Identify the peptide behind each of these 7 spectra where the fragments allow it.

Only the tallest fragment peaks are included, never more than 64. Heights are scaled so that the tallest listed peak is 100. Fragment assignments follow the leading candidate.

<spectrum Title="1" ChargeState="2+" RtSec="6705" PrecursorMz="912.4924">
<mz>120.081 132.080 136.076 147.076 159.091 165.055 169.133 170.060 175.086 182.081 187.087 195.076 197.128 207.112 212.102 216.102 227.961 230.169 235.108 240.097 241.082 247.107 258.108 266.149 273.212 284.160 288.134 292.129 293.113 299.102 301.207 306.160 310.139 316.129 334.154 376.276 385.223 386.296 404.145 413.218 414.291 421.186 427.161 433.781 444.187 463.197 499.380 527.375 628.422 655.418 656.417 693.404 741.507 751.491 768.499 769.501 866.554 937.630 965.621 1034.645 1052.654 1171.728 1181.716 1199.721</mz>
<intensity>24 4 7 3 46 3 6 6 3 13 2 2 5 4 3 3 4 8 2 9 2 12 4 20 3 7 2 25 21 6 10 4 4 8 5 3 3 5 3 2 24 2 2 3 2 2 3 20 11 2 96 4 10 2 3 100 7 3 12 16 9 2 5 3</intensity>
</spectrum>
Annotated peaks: 182.081 -> y(1) +Y; 310.139 -> y(2) +Q; 301.207 -> b(1) +[+229.1629]-A; 414.291 -> b(2) +L; 527.375 -> b(3) +L; 656.417 -> b(4) +E; 769.501 -> b(5) +L; 866.554 -> b(6) +P; 965.621 -> b(7) +V; 1052.654 -> b(8) +S; 1199.721 -> b(9) +F; 292.129 -> y(2)-H2O; 293.113 -> y(2)-NH3; 751.491 -> b(5)-H2O; 1034.645 -> b(8)-H2O; 1181.716 -> b(9)-H2O; 273.212 -> a(1); 386.296 -> a(2); 499.380 -> a(3); 628.422 -> a(4); 741.507 -> a(5); 937.630 -> a(7); 1171.728 -> a(9); 169.133 -> internal PV-CO; 197.128 -> internal PV; 207.112 -> internal SF-CO; 235.108 -> internal SF; 240.097 -> internal EQ-H2O; 258.108 -> internal EQ; 266.149 -> internal PVS-H2O; 284.160 -> internal PVS; 288.134 -> internal WE-CO; 306.160 -> internal FW-CO; 316.129 -> internal WE; 334.154 -> internal FW; 421.186 -> internal SFW; 444.187 -> internal WEQ; 463.197 -> internal FWE; 120.081 -> imm. F; 136.076 -> imm. Y; 159.091 -> imm. W; 230.169 -> intact tag
ID: [+229.1629]-ALLELPVSFWEQY (0.99)
Modified residues: a TMT 6/10/11-plex tag on the N-terminus; Chemical formula: C86[13C]4H131N16[15N]O23; Precursor mass error: -0.3 ppm; Share of listed intensity explained: 88%; Cleavages seen: 11 of 12; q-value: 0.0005

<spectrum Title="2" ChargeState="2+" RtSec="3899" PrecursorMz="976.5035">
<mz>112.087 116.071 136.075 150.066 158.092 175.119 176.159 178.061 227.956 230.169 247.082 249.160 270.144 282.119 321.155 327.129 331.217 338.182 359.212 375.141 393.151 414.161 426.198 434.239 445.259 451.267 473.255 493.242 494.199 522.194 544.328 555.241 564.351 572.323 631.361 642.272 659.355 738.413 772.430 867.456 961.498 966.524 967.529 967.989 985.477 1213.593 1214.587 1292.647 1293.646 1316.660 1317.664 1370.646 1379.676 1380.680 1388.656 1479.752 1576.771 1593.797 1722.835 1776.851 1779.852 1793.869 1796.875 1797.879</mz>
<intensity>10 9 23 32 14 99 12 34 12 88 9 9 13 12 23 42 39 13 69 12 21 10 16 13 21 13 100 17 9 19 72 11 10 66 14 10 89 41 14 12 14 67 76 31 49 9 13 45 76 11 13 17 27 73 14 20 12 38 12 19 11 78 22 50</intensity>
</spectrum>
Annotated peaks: 175.119 -> y(1) +R; 338.182 -> y(2) +Y; 451.267 -> y(3) +L; 564.351 -> y(4) +I; 738.413 -> y(6) +SS; 867.456 -> y(7) +E; 966.524 -> y(8) +V; 1292.647 -> y(11) +PND; 1379.676 -> y(12) +S; 359.212 -> b(1) +[+229.1629]-E; 473.255 -> b(2) +N; 572.323 -> b(3) +V; 659.355 -> b(4) +S; 985.477 -> b(7) +PND; 1213.593 -> b(9) +VE; 158.092 -> y(1)-NH3; 321.155 -> y(2)-NH3; 331.217 -> a(1); 445.259 -> a(2); 544.328 -> a(3); 631.361 -> a(4); 327.129 -> internal PND; 414.161 -> internal SPND; 426.198 -> internal PNDV; 555.241 -> internal PNDVE; 642.272 -> internal PNDVES; 112.087 -> imm. R-NH3; 136.075 -> imm. Y; 230.169 -> intact tag; 967.529 -> y(8) iso1; 1214.587 -> b(9) iso1; 1293.646 -> y(11) iso1; 1380.680 -> y(12) iso1
ID: [+229.1629]-ENVSPNDVESSILYR as its M+1 isotope (0.99)
Modified residues: a TMT 6/10/11-plex tag on the N-terminus; Chemical formula: C81[13C]4H136N21[15N]O30; Share of listed intensity explained: 69%; Cleavages seen: 11 of 14; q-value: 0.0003

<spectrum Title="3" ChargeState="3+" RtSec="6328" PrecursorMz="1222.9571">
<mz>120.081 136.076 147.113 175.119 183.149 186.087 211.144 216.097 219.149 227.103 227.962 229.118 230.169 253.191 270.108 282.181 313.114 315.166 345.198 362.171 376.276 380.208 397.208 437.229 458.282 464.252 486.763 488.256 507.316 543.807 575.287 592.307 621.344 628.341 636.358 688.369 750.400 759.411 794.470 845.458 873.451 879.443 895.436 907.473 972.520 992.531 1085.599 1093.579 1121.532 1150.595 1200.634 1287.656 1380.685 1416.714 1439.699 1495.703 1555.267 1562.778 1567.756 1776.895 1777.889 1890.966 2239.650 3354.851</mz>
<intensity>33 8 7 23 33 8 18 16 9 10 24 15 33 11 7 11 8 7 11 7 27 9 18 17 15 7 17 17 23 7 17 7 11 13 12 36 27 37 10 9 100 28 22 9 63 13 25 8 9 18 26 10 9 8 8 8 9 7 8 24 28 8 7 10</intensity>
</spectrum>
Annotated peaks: 376.276 -> y(1) +K[+229.1629]; 507.316 -> y(2) +M; 636.358 -> y(3) +E; 750.400 -> y(4) +N; 879.443 -> y(5) +E; 992.531 -> y(6) +L; 1093.579 -> y(7) +T; 1150.595 -> y(8) +G; 1380.685 -> y(10) +TE; 1495.703 -> y(11) +D; 488.256 -> b(2) +[+229.1629]-EE; 575.287 -> b(3) +S; 688.369 -> b(4) +L; 759.411 -> b(5) +A; 873.451 -> b(6) +N; 972.520 -> b(7) +V; 1085.599 -> b(8) +I; 1200.634 -> b(9) +D; 1287.656 -> b(10) +S; 1562.778 -> b(12) +QF; 1776.895 -> b(14) +VD; 845.458 -> a(6); 183.149 -> internal LP-CO; 186.087 -> internal AN; 211.144 -> internal LP; 216.097 -> internal SQ; 229.118 -> internal ID; 282.181 -> internal PLA; 362.171 -> internal FVD; 397.208 -> internal PLAD; 120.081 -> imm. F; 230.169 -> intact tag; 1777.889 -> b(14) iso1
ID: [+229.1629]-EESLANVIDSQFVDLPLADTEGTLENEMK[+229.1629] as its M+1 isotope (0.90); or [+229.1629]-EESLANVIDSQ[+0.9840]FVDLPLADTEGTLENEMK[+229.1629] (0.05)
The extra dalton could be deamidation or an isotope peak.
Modified residues: a TMT 6/10/11-plex tag on the N-terminus and a TMT 6/10/11-plex tag on K29; Chemical formula: C153[13C]8H259N35[15N]2O57S; Share of listed intensity explained: 70%; Cleavages seen: 21 of 28; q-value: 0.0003

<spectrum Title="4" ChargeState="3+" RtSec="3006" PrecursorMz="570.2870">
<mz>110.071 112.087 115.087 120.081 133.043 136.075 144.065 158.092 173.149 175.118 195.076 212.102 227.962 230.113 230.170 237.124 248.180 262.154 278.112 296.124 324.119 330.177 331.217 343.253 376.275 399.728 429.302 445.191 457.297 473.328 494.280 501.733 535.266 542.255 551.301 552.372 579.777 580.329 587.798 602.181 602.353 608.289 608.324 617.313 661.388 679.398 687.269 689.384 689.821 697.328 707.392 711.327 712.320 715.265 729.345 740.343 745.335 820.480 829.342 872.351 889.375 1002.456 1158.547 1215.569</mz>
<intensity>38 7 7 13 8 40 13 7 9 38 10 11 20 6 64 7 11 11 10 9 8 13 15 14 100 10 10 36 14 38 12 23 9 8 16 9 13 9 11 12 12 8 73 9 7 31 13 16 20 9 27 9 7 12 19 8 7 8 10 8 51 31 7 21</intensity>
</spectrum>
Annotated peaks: 175.118 -> y(1) +R; 535.266 -> y(4) +SC[+57.0215]L; 729.345 -> y(5) +H[+57.0215]; 889.375 -> y(6) +C[+57.0215]; 445.191 -> y(6)(2+); 1002.456 -> y(7) +L; 501.733 -> y(7)(2+); 1158.547 -> y(9) +GV; 579.777 -> y(9)(2+); 1215.569 -> y(10) +G; 608.289 -> y(10)(2+); 689.821 -> y(11)(2+) +Y; 331.217 -> b(1) +[+229.1629]-T; 494.280 -> b(2) +Y; 551.301 -> b(3) +G; 608.324 -> b(4) +G; 707.392 -> b(5) +V; 820.480 -> b(6) +L; 587.798 -> b(8)(2+) +C[+57.0215]H[+57.0215]; 711.327 -> b(10)(2+) +SC[+57.0215]; 158.092 -> y(1)-NH3; 712.320 -> y(5)-NH3; 872.351 -> y(6)-NH3; 689.384 -> b(5)-H2O; 580.329 -> a(4); 679.398 -> a(5); 278.112 -> internal YGG; 602.181 -> internal C[+57.0215]H[+57.0215]SC[+57.0215]; 110.071 -> imm. H; 112.087 -> imm. R-NH3; 133.043 -> imm. C(cam); 136.075 -> imm. Y; 230.170 -> intact tag
ID: [+229.1629]-TYGGVLC[+57.0215]H[+57.0215]SC[+57.0215]LR (0.90)
Modified residues: a TMT 6/10/11-plex tag on the N-terminus, carbamidomethylation on C7, carbamidomethylation on H8 and carbamidomethylation on C10; Chemical formula: C69[13C]4H118N21[15N]O21S2; Precursor mass error: +0.2 ppm; Share of listed intensity explained: 62%; Cleavages seen: 10 of 11; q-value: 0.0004

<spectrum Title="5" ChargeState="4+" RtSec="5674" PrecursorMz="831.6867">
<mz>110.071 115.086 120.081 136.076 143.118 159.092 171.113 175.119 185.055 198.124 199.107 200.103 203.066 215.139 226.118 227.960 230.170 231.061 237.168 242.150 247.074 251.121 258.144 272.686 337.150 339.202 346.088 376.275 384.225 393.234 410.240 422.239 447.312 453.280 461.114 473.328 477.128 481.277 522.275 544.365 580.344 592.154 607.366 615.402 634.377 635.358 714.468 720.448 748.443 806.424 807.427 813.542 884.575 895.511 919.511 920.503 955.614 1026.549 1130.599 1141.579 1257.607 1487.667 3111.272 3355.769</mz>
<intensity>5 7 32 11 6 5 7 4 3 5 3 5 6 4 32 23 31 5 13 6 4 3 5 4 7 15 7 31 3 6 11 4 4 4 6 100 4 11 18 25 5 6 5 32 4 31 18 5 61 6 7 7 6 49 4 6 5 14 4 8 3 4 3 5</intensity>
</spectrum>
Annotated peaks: 376.275 -> y(1) +K[+229.1629]; 473.328 -> y(2) +P; 237.168 -> y(2)(2+); 544.365 -> y(3) +A; 272.686 -> y(3)(2+); 615.402 -> y(4) +A; 714.468 -> y(5) +V; 813.542 -> y(6) +V; 884.575 -> y(7) +A; 955.614 -> y(8) +A; 393.234 -> b(1) +[+229.1629]-Y; 522.275 -> b(2) +E; 635.358 -> b(3) +L; 748.443 -> b(4) +L; 895.511 -> b(5) +F; 1026.549 -> b(6) +M; 1141.579 -> b(7) +D; 607.366 -> a(3); 720.448 -> a(4); 143.118 -> internal GL-CO; 171.113 -> internal GL; 185.055 -> internal DS-H2O; 198.124 -> internal QP-CO; 200.103 -> internal AQ; 203.066 -> internal DS; 226.118 -> internal QP; 231.061 -> internal DD; 242.150 -> internal QI; 247.074 -> internal MD; 258.144 -> internal SGL; 339.202 -> internal PQI; 346.088 -> internal DDD; 384.225 -> internal QIAA; 410.240 -> internal LAQP; 461.114 -> internal DDDD; 477.128 -> internal MDDD; 481.277 -> internal PQIAA; 580.344 -> internal PQIAAV; 120.081 -> imm. F; 136.076 -> imm. Y; 230.170 -> intact tag
ID: [+229.1629]-YELLFMDDDDSSGLAQPQIAAVVAAPK[+229.1629] as its M+1 isotope (0.95)
Modified residues: a TMT 6/10/11-plex tag on the N-terminus and a TMT 6/10/11-plex tag on K27; Chemical formula: C143[13C]8H238N32[15N]2O47S; Share of listed intensity explained: 84%; Cleavages seen: 15 of 26; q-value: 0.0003

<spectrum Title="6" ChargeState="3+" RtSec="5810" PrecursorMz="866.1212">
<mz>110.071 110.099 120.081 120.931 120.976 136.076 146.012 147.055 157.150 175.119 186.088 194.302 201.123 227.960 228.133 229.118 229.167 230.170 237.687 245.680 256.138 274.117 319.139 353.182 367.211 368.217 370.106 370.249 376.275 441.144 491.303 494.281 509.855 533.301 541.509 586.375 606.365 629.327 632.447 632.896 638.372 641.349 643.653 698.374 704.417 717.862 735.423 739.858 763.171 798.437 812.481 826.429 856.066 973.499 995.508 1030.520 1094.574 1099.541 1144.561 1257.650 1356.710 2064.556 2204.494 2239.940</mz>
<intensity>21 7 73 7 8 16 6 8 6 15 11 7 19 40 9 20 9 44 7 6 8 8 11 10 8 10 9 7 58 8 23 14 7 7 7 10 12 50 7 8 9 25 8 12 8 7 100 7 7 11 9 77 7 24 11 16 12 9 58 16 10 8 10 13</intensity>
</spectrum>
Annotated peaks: 376.275 -> y(1) +K[+229.1629]; 491.303 -> y(2) +D; 638.372 -> y(3) +F; 735.423 -> y(4) +P; 368.217 -> y(4)(2+); 494.281 -> b(2) +[+229.1629]-TY; 641.349 -> b(3) +F; 698.374 -> b(4) +G; 826.429 -> b(5) +Q; 973.499 -> b(6) +F; 1030.520 -> b(7) +G; 1144.561 -> b(8) +N; 1257.650 -> b(9) +I; 1356.710 -> b(10) +V; 798.437 -> a(5); 186.088 -> internal GQ; 201.123 -> internal VE-CO; 228.133 -> internal NI; 229.118 -> internal VE; 319.139 -> internal FGN; 120.081 -> imm. F; 136.076 -> imm. Y; 230.170 -> intact tag
ID: [+229.1629]-TYFGQFGNIVEVEM[+15.9949]PFDK[+229.1629] as its M+1 isotope (0.90)
Modified residues: a TMT 6/10/11-plex tag on the N-terminus, oxidation on M14 and a TMT 6/10/11-plex tag on K18; Chemical formula: C115[13C]8H181N23[15N]2O34S; Share of listed intensity explained: 61%; Cleavages seen: 13 of 17; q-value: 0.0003

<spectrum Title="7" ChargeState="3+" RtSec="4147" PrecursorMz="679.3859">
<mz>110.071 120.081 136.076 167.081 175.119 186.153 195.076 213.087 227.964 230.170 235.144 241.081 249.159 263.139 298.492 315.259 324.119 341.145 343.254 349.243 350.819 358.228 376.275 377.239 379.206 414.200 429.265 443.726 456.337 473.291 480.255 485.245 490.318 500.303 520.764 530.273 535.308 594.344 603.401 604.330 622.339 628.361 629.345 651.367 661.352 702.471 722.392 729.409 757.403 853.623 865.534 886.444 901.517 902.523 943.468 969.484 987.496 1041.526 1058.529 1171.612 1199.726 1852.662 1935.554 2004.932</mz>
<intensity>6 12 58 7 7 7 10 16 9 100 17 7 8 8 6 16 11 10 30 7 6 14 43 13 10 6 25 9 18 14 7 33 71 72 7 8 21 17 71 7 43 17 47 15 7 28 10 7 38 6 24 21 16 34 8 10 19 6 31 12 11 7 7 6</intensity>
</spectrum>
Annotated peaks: 376.275 -> y(1) +K[+229.1629]; 490.318 -> y(2) +N; 603.401 -> y(3) +L; 702.471 -> y(4) +V; 865.534 -> y(5) +Y; 358.228 -> b(1) +[+229.1629]-Q; 429.265 -> b(2) +A; 500.303 -> b(3) +A; 629.345 -> b(4) +Q[+0.9840]; 757.403 -> b(5) +Q; 886.444 -> b(6) +E; 987.496 -> b(7) +T; 1058.529 -> b(8) +A; 1171.612 -> b(9) +I; 473.291 -> y(2)-NH3; 969.484 -> b(7)-H2O; 729.409 -> a(5); 235.144 -> internal YV-CO; 263.139 -> internal YV; 136.076 -> imm. Y; 230.170 -> intact tag
ID: [+229.1629]-QAAQ[+0.9840]QETAIYVLNK[+229.1629] (0.65); or [+229.1629]-QAAQQ[+0.9840]ETAIYVLNK[+229.1629] (0.30)
Localization is not certain.

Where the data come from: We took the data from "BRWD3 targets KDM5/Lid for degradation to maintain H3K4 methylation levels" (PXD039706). The sample was taken from Drosophila melanogaster. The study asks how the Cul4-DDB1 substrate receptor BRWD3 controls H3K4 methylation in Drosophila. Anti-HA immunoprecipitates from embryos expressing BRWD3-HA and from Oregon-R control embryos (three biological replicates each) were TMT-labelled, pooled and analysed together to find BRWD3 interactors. Cleavage enzyme: trypsin. The measurements used Orbitrap Fusion as the mass spectrometer and HCD for fragmentation.